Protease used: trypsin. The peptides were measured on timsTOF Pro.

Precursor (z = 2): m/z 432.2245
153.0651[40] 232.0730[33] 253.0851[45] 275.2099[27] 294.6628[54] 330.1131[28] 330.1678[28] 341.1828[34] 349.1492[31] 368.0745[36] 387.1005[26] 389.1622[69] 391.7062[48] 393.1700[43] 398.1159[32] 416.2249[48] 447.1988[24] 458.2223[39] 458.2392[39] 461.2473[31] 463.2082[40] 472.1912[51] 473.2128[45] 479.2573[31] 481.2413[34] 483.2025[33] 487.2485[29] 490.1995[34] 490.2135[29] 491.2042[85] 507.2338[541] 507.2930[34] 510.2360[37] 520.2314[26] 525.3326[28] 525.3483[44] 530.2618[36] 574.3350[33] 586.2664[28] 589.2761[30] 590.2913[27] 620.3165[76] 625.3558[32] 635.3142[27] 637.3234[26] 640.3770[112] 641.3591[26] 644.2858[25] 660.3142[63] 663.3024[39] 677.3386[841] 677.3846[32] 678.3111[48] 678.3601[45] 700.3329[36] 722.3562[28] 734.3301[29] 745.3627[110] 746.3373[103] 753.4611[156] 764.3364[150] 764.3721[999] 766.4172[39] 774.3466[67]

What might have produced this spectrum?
{"VSGLTC[Carbamidomethyl]AR": "99%"}

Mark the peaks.
232.0730 -> internal C[Carbamidomethyl]A; 330.1678 -> y6-H2O 2+; 389.1622 -> y3-NH3; 490.2135 -> y4-NH3; 507.2338 -> y4; 620.3165 -> y5; 660.3142 -> y6-NH3; 677.3386 -> y6; 764.3721 -> y7

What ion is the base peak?
The signal at m/z 764.3721 corresponds to y7, namely the last 7 residues (SGLTCAR), charge 1+.